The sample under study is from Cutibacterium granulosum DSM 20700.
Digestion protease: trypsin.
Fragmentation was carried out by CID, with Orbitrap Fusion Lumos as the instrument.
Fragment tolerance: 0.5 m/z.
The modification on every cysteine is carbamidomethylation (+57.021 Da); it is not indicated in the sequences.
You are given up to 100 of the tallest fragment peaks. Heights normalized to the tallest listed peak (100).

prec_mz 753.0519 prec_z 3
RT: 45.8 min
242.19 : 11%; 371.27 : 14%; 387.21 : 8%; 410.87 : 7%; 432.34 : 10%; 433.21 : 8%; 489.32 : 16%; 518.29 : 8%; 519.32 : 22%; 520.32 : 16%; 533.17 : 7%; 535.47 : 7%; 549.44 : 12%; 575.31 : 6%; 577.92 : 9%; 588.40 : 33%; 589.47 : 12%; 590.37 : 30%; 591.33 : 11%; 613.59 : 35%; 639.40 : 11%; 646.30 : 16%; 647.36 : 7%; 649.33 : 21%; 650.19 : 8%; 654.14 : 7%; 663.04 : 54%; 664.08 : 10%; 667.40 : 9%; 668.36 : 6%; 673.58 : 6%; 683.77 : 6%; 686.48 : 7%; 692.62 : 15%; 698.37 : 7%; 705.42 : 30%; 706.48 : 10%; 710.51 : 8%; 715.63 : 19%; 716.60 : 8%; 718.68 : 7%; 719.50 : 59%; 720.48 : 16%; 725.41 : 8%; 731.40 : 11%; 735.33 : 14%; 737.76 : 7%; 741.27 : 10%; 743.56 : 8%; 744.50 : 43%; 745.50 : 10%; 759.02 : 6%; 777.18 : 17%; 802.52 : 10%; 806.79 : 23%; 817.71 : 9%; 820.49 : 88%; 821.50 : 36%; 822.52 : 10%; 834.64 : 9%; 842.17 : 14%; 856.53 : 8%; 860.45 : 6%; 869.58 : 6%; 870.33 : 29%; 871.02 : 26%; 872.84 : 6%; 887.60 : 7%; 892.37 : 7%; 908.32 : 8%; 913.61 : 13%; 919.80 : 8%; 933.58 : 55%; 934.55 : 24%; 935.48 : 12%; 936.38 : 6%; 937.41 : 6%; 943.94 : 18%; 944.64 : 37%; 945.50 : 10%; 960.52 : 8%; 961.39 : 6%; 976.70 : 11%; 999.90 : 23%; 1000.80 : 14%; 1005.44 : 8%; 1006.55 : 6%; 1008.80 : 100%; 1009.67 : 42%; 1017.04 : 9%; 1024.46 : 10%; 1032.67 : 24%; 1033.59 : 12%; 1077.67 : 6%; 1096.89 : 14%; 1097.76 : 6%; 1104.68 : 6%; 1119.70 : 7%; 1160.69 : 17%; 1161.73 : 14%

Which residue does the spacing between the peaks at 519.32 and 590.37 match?
The spacing comes out at 71.05. That corresponds to alanine (A), residue mass 71.04.

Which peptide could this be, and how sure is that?
LKEFGAWQHGAVIDDASGLSR
Estimated probability: 99%

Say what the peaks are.
y4 = 432.34 | y5 +S = 519.32 | y6 +A = 590.37 | y7 +D = 705.42 | y8 +D = 820.49 | y8++ = 410.87 | y9 +I = 933.58 | y10 +V = 1032.67 | y12 +GA = 1160.69 | y13++ +H = 649.33 | y15++ +WQ = 806.79 | y16++ +A = 842.17 | y19++ +EFG = 1008.80 | b2 +LK = 242.19 | b3 +E = 371.27 | b4 +F = 518.29 | b8 = 960.52 | b9++ +H = 549.44 | b10++ +G = 577.92 | b11++ +A = 613.59 | b12++ +V = 663.04 | b13++ +I = 719.50 | b14++ +D = 777.18 | b15++ +D = 834.64 | b17++ +AS = 913.61 | b13-H2O++ = 710.51 | b16++ or y17++ = 870.33 | y6 13C = 591.33 | y7 13C = 706.48 | y8 13C = 821.50 | y9 13C = 934.55 | y10 13C = 1033.59 | y12 13C = 1161.73

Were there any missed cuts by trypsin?
1, after K2.

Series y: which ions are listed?
y4, y5, y6, y7, y8, y9, y10, y12, y13, y15, y16 and y19.

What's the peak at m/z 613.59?
Peak at m/z 613.59, assigned b11++: the first 11 residues (LKEFGAWQHGA), charge 2+.